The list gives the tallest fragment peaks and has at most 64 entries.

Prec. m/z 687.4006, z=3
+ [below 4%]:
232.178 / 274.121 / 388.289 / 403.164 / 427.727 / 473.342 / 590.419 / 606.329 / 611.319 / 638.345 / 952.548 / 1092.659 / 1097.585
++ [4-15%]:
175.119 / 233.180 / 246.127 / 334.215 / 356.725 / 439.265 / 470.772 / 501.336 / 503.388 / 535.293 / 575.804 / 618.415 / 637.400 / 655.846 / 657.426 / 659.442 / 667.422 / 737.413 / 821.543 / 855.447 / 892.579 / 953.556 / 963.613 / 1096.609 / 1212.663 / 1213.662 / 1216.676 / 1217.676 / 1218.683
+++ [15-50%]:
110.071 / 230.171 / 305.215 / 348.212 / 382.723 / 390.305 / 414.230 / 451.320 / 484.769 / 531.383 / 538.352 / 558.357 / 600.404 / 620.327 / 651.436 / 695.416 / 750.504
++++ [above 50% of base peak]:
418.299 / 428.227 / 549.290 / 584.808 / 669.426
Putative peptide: [TMTpro]-PVGHC[Carbamidomethyl]LEAAAVLSK[TMTpro], 99%
Formula: C79[13C]14H156N20[15N]4O25S | Theoretical neutral mass: 2059.1745 Da | Error: +2.6 ppm | Share of listed intensity explained: 53% | Bond coverage: 12 of 13 | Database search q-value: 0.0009 | Protein match: Pyruvate dehydrogenase E1 component subunit beta, mitochondrial (PDHB, P11177) | Residues: 245-258 | Taxon: Homo sapiens | Neutral mass: 2059.180 Da | Stretches of unproven order: P1-V2
Interpreted peaks: 110.071 is imm H, 246.127 is internal C[Carbamidomethyl]L-CO, 274.121 is internal C[Carbamidomethyl]L, 305.215 is whole tag, 348.212 is b4²⁺, 403.164 is internal C[Carbamidomethyl]LE, 428.227 is b5²⁺, 451.320 is y1, 473.342 is a2, 484.769 is b6²⁺, 501.336 is b2, 538.352 is y2, 549.290 is b7²⁺, 558.357 is b3, 575.804 is b8-H2O²⁺, 584.808 is b8²⁺, 611.319 is b9-H2O²⁺, 620.327 is b9²⁺, 651.436 is y3, 655.846 is b10²⁺, 667.422 is a4, 695.416 is b4, 750.504 is y4, 821.543 is y5, 855.447 is b5, 892.579 is y6, 963.613 is y7, 1092.659 is y8

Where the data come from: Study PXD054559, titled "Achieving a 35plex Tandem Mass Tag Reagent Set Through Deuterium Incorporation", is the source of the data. The sample under study is from Homo sapiens. The sample: material: cells. Digestion was done with trypsin. How were the ions fragmented? By HCD.